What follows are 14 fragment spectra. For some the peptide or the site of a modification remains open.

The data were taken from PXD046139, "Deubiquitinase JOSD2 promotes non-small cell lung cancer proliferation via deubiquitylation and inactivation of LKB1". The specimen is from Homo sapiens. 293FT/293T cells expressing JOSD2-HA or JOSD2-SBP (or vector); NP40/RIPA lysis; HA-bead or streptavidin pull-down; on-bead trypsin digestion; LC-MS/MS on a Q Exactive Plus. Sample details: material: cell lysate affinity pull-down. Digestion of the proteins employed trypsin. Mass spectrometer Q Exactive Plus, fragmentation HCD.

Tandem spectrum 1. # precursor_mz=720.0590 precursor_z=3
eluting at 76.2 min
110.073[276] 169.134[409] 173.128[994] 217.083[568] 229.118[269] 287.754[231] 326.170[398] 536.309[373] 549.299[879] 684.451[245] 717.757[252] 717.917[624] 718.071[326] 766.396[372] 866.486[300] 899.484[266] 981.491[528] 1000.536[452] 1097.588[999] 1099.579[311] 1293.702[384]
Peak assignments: 899.48 (y8) | 1000.54 (y9 +T) | 1097.59 (y10 +P) | 549.30 (y10(2+)) | 1293.70 (y12 +PV) | 866.49 (y16(2+)) | 217.08 (b2 +SE) | 229.12 (int. LD) | 326.17 (int. PLD) | 536.31 (int. PLDPL)
Assignment: SELPLDPLPVPTEEGNPLLK, 0.90
Calculated mass: 2157.1569 Da; Intensity explained: 52%; Order not fixed by the main ion series: S1-E2, L3-P4, L5-L8, P9-V10, E13-K20

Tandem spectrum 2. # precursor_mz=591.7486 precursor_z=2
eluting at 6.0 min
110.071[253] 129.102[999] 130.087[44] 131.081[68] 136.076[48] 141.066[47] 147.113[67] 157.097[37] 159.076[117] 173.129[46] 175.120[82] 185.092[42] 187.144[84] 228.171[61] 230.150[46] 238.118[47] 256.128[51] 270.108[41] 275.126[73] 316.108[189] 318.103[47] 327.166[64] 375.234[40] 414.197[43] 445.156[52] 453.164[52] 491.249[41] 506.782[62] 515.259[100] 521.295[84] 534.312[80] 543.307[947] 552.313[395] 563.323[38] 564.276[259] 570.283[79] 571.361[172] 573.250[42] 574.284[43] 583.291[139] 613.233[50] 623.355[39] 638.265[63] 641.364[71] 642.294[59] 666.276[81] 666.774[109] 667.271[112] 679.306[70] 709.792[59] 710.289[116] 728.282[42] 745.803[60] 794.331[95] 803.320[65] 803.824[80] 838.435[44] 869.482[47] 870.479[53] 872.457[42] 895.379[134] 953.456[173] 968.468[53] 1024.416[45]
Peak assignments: 175.12 (y1 +R) | 564.28 (y4 +PYE) | 679.31 (y5 +D) | 794.33 (y6 +D) | 895.38 (y7 +T) | 1024.42 (y8 +E) | 159.08 (b2 +AS) | 141.07 (b2-H2O) | 270.11 (b3-H2O) | 131.08 (a2) | 136.08 (immonium Y)
Assignment: ASETDDPYER, 0.90
Calculated mass: 1181.4837 Da; Intensity explained: 14%; Order not fixed by the main ion series: A1-S2, P7-E9

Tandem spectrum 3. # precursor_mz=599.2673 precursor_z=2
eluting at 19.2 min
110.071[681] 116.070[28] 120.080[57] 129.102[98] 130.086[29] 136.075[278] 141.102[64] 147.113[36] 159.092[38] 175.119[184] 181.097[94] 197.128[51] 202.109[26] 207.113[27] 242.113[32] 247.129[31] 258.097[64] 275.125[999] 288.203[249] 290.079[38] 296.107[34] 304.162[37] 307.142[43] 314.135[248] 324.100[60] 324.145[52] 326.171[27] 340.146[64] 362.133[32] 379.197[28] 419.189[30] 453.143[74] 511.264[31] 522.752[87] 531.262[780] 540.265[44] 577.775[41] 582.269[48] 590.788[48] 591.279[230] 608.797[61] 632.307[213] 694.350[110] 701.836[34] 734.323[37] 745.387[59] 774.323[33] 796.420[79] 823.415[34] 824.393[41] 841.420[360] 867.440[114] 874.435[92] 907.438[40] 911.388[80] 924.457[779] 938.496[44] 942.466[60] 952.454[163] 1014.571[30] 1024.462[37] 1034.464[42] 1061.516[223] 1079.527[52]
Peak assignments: 147.11 (y1 +K) | 307.14 (y2 +C(+57.02)) | 632.31 (y5 +PVE) | 745.39 (y6 +L) | 874.44 (y7 +E) | 1034.46 (y8 +C(+57.02)) | 324.10 (b2 +YC(+57.02)) | 453.14 (b3 +E) | 129.10 (y1-H2O) | 130.09 (y1-NH3) | 296.11 (a2) | 136.08 (immonium Y)
Assignment: YC(+57.02)ELPVEC(+57.02)K, 0.90
Calculated mass: 1196.5206 Da; Intensity explained: 13%; Order not fixed by the main ion series: P5-E7

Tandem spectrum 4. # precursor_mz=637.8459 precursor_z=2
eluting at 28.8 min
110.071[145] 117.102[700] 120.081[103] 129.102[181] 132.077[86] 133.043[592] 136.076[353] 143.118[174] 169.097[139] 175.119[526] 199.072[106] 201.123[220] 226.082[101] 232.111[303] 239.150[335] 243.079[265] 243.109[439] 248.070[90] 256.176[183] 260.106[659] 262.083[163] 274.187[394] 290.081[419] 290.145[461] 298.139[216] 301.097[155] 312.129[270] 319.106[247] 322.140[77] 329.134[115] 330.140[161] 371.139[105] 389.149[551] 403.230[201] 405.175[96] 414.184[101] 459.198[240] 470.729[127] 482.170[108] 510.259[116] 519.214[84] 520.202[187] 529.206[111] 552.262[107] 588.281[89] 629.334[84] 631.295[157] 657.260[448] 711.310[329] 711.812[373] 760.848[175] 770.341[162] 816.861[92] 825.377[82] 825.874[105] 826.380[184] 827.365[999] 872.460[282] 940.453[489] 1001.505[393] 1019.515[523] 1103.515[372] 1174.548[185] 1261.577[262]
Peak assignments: 175.12 (y1 +R) | 274.19 (y2 +V) | 403.23 (y3 +E) | 1019.52 (y9) | 510.26 (y9(2+)) | 256.18 (b2 +VR) | 872.46 (b8) | 1001.51 (b9 +E) | 239.15 (b2-NH3) | 629.33 (parent-NH3(2+)) | 120.08 (immonium F)
Assignment: VRPGSLFDEVR, 0.90
Calculated mass: 1273.6779 Da; Intensity explained: 19%; Order not fixed by the main ion series: V1-R2, P3-D8

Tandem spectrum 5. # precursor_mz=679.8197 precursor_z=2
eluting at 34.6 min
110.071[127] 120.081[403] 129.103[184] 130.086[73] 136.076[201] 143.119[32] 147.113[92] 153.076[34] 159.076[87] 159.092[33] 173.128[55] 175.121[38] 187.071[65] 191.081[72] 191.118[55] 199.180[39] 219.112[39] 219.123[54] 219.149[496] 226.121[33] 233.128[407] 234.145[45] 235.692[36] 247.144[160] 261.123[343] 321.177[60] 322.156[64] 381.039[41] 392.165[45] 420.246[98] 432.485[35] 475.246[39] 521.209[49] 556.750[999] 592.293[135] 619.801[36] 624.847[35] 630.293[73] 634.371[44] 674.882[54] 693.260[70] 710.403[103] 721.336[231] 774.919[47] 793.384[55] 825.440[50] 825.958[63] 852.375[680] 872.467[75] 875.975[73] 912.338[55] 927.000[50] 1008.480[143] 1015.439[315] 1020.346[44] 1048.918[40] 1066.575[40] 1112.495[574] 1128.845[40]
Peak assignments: 147.11 (y1 +K) | 234.15 (y2 +S) | 321.18 (y3 +S) | 420.25 (y4 +V) | 592.29 (y6 +GD) | 721.34 (y7 +E) | 852.38 (y8 +M) | 1015.44 (y9 +Y) | 1112.50 (y10 +P) | 556.75 (y10(2+)) | 247.14 (b2 +VF) | 129.10 (y1-H2O) | 130.09 (y1-NH3) | 219.15 (a2) | 159.08 (int. EG-CO) | 187.07 (int. EG) | 233.13 (int. PY-CO) | 261.12 (int. PY) | 392.17 (int. PYM) | 521.21 (int. PYME) | 693.26 (int. PYMEGD) | 120.08 (immonium F) | 136.08 (immonium Y)
Assignment: VFPYMEGDVSSK, 0.99
Calculated mass: 1357.6224 Da; Intensity explained: 75%; Order not fixed by the main ion series: V1-F2, G7-D8

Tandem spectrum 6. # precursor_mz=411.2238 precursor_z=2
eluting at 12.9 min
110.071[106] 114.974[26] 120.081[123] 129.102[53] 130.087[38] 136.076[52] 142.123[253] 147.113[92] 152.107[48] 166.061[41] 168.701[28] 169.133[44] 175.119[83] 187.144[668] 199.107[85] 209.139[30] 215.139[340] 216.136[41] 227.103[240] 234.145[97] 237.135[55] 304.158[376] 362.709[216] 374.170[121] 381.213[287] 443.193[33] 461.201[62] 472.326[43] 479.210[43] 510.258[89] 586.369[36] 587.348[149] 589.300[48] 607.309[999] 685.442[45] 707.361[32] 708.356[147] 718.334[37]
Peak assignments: 147.11 (y1 +K) | 234.15 (y2 +S) | 381.21 (y3 +F) | 510.26 (y4 +E) | 607.31 (y5 +P) | 304.16 (y5(2+)) | 708.36 (y6 +T) | 215.14 (b2 +IT) | 129.10 (y1-H2O) | 130.09 (y1-NH3) | 216.14 (y2-H2O) | 589.30 (y5-H2O) | 187.14 (a2) | 199.11 (int. TP) | 227.10 (int. PE) | 374.17 (int. PEF) | 461.20 (int. PEFS) | 120.08 (immonium F)
Assignment: ITPEFSK, 0.99
Calculated mass: 820.4331 Da; Intensity explained: 74%; Order not fixed by the main ion series: none

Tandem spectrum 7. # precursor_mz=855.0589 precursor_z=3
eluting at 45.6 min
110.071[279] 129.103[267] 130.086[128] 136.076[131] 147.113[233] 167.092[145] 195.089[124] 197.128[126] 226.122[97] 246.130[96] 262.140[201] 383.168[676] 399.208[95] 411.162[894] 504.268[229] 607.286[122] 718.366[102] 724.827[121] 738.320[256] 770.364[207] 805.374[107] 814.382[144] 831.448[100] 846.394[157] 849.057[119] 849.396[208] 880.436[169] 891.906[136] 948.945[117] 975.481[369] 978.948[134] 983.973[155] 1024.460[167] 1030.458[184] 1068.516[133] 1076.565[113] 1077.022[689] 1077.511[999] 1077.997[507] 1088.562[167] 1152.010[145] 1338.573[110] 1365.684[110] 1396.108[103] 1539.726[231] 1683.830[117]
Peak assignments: 147.11 (y1 +K) | 262.14 (y2 +D) | 504.27 (y4 +LE) | 805.37 (y6 +WD) | 975.48 (y8 +GL) | 1088.56 (y9 +I) | 1539.73 (y13) | 770.36 (y13(2+)) | 978.95 (y18(2+)) | 1077.02 (y20(2+) +PV) | 411.16 (b4) | 607.29 (b6 +PV) | 738.32 (b7 +M) | 1024.46 (b11) | 1338.57 (b14 +PC(+57.02)G) | 1030.46 (b20(2+)) | 129.10 (y1-H2O) | 130.09 (y1-NH3) | 1078.00 (b21-H2O(2+)) | 383.17 (a4) | 849.06 (parent-H2O(3+)) | 849.40 (parent-NH3(3+)) | 167.09 (int. GH-CO) | 195.09 (int. GH) | 197.13 (int. PV) | 399.21 (int. PVMA) | 110.07 (immonium H)
Assignment: TDGHPVMAAGSPC(+57.02)GHIGLWDLEDK, 0.90
Calculated mass: 2562.1631 Da; Intensity explained: 68%; Order not fixed by the main ion series: T1-H4, P5-V6, A8-S11, P12-G14, G17-L18, W19-D20, L21-E22

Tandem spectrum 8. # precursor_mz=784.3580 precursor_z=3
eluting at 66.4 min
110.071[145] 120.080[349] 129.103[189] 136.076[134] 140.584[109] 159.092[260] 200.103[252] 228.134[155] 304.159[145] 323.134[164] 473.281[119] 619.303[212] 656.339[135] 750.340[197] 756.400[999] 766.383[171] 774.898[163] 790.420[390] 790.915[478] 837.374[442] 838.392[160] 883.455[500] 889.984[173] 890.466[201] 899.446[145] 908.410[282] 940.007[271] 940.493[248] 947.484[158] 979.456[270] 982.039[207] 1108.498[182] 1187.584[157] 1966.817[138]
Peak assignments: 304.16 (y2 +ER) | 619.30 (y5 +SVE) | 750.34 (y6 +M) | 837.37 (y7 +S) | 908.41 (y8 +A) | 979.46 (y9 +A) | 1108.50 (y10 +E) | 200.10 (b2 +AQ) | 159.09 (immonium W)
Assignment: AQWEMGIVQAEEAASMSVEER, 0.90
Calculated mass: 2350.0569 Da; Intensity explained: 27%; Order not fixed by the main ion series: A1-Q2, W3-E11, S17-E19, E20-R21

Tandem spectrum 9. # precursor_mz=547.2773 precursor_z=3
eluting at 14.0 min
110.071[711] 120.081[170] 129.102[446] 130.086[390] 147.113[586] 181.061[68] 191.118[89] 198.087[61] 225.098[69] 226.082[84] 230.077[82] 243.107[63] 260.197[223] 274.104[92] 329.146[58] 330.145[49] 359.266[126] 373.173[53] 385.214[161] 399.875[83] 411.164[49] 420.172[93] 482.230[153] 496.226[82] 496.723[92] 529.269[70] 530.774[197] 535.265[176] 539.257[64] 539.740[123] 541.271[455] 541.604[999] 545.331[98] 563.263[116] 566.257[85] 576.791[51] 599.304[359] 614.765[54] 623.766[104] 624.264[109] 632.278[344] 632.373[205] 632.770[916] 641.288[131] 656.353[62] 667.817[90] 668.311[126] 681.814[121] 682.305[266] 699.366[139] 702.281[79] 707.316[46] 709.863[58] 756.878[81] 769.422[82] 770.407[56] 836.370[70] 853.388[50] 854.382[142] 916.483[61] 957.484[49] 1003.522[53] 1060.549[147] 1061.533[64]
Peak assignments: 147.11 (y1 +K) | 260.20 (y2 +L) | 359.27 (y3 +V) | 545.33 (y5 +AD) | 632.37 (y6 +S) | 769.42 (y7 +H) | 385.21 (y7(2+)) | 916.48 (y8 +F) | 1003.52 (y9 +S) | 1060.55 (y10 +G) | 530.77 (y10(2+)) | 599.30 (y11(2+) +H) | 699.37 (y13(2+) +SL) | 243.11 (b2 +QN) | 330.15 (b3 +S) | 641.29 (b12(2+)) | 129.10 (y1-H2O) | 130.09 (y1-NH3) | 225.10 (b2-H2O) | 226.08 (b2-NH3) | 563.26 (b5-NH3) | 707.32 (b7-NH3) | 853.39 (b8-H2O) | 854.38 (b8-NH3) | 496.23 (b9-NH3(2+)) | 539.26 (b10-H2O(2+)) | 539.74 (b10-NH3(2+)) | 632.28 (b12-H2O(2+)) | 632.77 (b12-NH3(2+)) | 681.81 (b13-H2O(2+)) | 682.31 (b13-NH3(2+)) | 541.27 (parent-H2O(3+)) | 541.60 (parent-NH3(3+)) | 274.10 (int. SAD) | 373.17 (int. SADV) | 411.16 (int. HSAD) | 110.07 (immonium H) | 120.08 (immonium F) | 496.72 (b9-NH3(2+) 13C)
Assignment: QNSLHGSFHSADVLK, 0.99
Calculated mass: 1638.8114 Da; Intensity explained: 81%; Order not fixed by the main ion series: Q1-N2, A11-D12

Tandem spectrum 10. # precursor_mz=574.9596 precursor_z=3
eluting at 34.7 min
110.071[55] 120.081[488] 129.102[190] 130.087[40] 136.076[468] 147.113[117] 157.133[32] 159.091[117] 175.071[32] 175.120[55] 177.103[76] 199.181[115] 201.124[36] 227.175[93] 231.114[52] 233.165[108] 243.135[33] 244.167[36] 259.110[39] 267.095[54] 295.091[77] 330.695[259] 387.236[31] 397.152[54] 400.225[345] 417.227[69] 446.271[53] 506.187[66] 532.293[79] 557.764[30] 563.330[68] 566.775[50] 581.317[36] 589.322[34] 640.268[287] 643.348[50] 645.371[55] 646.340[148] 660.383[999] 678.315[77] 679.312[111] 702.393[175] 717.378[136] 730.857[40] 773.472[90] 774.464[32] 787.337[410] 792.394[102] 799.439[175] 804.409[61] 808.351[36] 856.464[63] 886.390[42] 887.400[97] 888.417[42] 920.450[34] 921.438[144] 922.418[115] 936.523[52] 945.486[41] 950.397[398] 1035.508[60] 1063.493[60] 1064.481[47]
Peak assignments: 147.11 (y1 +K) | 244.17 (y2 +P) | 563.33 (y4 +YR) | 660.38 (y5 +P) | 330.70 (y5(2+)) | 773.47 (y6 +I) | 387.24 (y6(2+)) | 936.52 (y7 +Y) | 640.27 (b5) | 787.34 (b6 +F) | 950.40 (b7 +Y) | 1063.49 (b8 +I) | 129.10 (y1-H2O) | 130.09 (y1-NH3) | 643.35 (y5-NH3) | 417.23 (int. PYR) | 120.08 (immonium F) | 136.08 (immonium Y)
Assignment: (-17.03)-QRDQEFYIPYRPK, 0.99
Calculated mass: 1721.8526 Da; Intensity explained: 54%; Order not fixed by the main ion series: Q1-E5, Y10-R11

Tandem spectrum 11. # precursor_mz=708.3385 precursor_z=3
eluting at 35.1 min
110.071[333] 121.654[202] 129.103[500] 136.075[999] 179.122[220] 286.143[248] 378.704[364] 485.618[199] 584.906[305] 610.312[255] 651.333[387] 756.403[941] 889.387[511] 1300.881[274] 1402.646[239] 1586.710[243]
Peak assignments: 756.40 (y6) | 378.70 (y6(2+)) | 889.39 (b9) | 129.10 (y1-H2O) | 286.14 (b6-NH3(2+)) | 110.07 (immonium H) | 136.08 (immonium Y)
Assignment: KESSVGGEDLDSYPDFLHK, 0.60; else other, 0.40

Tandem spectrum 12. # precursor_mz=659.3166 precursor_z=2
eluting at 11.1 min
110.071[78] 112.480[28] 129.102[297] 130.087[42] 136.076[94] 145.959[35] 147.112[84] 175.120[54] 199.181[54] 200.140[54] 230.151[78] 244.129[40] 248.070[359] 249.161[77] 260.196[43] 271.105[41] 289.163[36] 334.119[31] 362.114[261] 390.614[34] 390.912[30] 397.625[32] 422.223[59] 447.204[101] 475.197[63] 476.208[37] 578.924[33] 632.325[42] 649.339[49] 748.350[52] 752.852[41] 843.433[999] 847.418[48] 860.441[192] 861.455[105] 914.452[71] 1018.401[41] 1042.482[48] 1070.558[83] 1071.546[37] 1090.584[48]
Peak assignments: 175.12 (y1 +R) | 289.16 (y2 +N) | 843.43 (y7) | 422.22 (y7(2+)) | 1070.56 (y9 +NI) | 248.07 (b2 +SC(+57.02)) | 362.11 (b3 +N) | 475.20 (b4 +I) | 334.12 (a3) | 447.20 (a4)
Assignment: SC(+57.02)NIPQTVENR, 0.95
Calculated mass: 1316.6143 Da; Intensity explained: 51%; Order not fixed by the main ion series: S1-C2, P5-E9

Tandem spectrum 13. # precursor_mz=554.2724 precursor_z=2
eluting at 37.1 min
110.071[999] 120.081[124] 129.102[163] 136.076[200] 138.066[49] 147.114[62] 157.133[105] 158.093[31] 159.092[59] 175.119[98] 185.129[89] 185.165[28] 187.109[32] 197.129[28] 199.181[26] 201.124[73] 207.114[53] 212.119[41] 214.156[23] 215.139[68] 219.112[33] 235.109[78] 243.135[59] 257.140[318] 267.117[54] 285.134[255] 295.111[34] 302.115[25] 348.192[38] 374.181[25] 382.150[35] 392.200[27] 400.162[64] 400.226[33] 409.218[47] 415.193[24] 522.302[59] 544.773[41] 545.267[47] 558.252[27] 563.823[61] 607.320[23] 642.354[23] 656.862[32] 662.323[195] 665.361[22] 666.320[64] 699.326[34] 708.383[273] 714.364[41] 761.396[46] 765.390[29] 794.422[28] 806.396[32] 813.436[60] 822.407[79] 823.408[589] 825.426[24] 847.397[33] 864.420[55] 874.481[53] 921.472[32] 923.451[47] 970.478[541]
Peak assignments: 175.12 (y1 +R) | 409.22 (y3 +YA) | 522.30 (y4 +L) | 708.38 (y5 +W) | 823.41 (y6 +D) | 970.48 (y7 +F) | 285.13 (b2 +HF) | 400.16 (b3 +D) | 699.33 (b5 +WL) | 158.09 (y1-NH3) | 382.15 (b3-H2O) | 257.14 (a2) | 545.27 (parent-H2O(2+)) | 207.11 (int. YA-CO) | 235.11 (int. YA) | 302.12 (int. DW) | 348.19 (int. LYA) | 110.07 (immonium H) | 120.08 (immonium F) | 136.08 (immonium Y) | 159.09 (immonium W)
Assignment: HFDWLYAR, 0.99
Calculated mass: 1106.5298 Da; Intensity explained: 65%; Order not fixed by the main ion series: Y6-A7

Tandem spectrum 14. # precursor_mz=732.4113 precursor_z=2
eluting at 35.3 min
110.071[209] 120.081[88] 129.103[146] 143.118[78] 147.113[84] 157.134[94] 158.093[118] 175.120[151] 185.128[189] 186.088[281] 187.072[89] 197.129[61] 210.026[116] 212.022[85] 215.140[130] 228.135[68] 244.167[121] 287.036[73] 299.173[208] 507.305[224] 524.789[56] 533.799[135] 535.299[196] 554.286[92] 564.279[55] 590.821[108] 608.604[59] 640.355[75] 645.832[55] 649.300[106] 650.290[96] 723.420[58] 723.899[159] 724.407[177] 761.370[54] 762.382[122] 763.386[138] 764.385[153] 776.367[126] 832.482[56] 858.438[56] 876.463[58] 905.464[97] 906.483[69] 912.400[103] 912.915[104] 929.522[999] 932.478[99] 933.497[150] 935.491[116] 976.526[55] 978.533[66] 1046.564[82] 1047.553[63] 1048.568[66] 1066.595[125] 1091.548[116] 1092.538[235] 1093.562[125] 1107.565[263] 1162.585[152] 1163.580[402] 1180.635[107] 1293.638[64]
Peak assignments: 175.12 (y1 +R) | 832.48 (y8) | 929.52 (y9 +P) | 1066.60 (y10 +H) | 533.80 (y10(2+)) | 1180.64 (y11 +N) | 590.82 (y11(2+)) | 640.36 (y12(2+) +V) | 185.13 (b2 +AI) | 535.30 (b5 +VNH) | 158.09 (y1-NH3) | 1048.57 (y10-H2O) | 524.79 (y10-H2O(2+)) | 157.13 (a2) | 507.31 (a5) | 723.42 (parent-H2O(2+)) | 723.90 (parent-NH3(2+)) | 110.07 (immonium H) | 724.41 (parent-NH3(2+) 13C)
Assignment: AIVNHPSAALMALR, 0.90
Calculated mass: 1462.8079 Da; Intensity explained: 39%; Order not fixed by the main ion series: A1-I2, S7-L13